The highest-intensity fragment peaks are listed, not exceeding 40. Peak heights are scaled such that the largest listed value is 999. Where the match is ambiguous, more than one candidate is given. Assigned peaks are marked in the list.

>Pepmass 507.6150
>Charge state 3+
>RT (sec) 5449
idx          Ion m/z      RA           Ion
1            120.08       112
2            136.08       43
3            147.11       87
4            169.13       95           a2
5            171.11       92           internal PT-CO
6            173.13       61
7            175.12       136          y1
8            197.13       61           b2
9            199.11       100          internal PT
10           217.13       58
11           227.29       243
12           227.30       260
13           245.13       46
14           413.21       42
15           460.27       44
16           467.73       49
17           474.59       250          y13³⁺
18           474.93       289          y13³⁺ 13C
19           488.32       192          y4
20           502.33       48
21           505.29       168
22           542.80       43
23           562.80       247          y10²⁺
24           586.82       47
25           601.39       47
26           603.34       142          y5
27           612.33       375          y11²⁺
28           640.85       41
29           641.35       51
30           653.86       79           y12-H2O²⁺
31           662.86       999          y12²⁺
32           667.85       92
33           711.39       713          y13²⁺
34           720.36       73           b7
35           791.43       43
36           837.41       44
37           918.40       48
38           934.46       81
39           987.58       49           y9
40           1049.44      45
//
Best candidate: VPTVDVSVVDLTVR with a sodium ion in place of a proton (+21.982 Da); the site is not settled
ID confidence: high, 90%
Neutral mass: 1519.823 Da

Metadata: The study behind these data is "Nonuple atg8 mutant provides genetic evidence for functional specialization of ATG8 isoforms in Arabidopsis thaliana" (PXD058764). In terms of species, the sample is from Arabidopsis thaliana. Recorded for this sample: strain: Col-0; material: seedlings, 7-day-old; extract: streptavidin pull-down of biotinylated proteins, on-bead trypsin digest. Digested with trypsin. Instrument used: Orbitrap Exploris 480. Fragmentation used: HCD.